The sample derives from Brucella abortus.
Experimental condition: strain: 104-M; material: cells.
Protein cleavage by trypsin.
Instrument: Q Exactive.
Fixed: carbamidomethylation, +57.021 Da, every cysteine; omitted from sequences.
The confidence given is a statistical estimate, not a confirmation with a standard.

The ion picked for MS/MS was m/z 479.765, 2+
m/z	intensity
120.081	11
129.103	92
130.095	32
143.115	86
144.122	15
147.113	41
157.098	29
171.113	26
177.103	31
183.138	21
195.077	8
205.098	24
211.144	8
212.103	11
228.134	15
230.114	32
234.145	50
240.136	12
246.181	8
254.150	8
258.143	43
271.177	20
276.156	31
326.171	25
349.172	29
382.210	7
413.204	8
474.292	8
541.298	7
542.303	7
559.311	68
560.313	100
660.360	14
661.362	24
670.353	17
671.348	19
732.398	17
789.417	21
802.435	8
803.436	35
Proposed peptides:
- GVAAGEVEVK 0.95
Molecular formula: C41H71N11O15 | Matched intensity: 20% | Bonds covered: 6 of 9 | Source protein: Proline--tRNA ligase (proS, Q57DT1) | Neutral mass: 957.515 Da
Peaks accounted for:
129.103,a2
147.113,y1
157.098,b2
228.134,b3
246.181,y2
474.292,y4
660.360,y6
802.435,y8